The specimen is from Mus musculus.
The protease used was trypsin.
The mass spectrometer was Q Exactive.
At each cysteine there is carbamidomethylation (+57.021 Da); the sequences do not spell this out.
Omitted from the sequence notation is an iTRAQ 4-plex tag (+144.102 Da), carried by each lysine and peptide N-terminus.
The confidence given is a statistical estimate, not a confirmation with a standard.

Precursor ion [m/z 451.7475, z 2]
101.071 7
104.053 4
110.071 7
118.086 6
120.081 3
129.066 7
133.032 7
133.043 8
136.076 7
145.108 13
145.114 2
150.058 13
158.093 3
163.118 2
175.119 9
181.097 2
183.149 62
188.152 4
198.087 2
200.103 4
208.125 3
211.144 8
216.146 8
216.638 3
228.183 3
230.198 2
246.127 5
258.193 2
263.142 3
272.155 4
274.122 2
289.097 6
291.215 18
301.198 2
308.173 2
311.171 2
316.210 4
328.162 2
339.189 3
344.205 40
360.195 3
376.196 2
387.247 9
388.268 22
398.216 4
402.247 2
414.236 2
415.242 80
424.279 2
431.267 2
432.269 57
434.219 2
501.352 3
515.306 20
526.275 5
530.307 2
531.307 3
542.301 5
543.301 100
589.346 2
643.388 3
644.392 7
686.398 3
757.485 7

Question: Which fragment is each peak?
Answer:
b4+	543.301
b3+	415.242
int. PI-CO	183.149
b2+	344.205
a4+	515.306
y1+	150.058
cleaved tag	145.108
a3+	387.247
b1+	216.146
int. PI	211.144
Q immonium	101.071
b4-NH3+	526.275
M immonium	104.053
int. QA	200.103
a1+	188.152
a2+	316.210
b3-NH3+	398.216
y2+	263.142
y3+	360.195
int. QAQ	328.162

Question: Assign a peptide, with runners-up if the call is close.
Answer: AQAQPIM (confidence 98%)

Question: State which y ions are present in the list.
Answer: y1, y2 and y3.

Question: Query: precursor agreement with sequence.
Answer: Error -1.0 ppm vs. calculated m/z 451.7479.

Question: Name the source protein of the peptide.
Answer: ATP synthase peripheral stalk subunit b, mitochondrial (Atp5pb, Q9CQQ7), residues 250 to 256.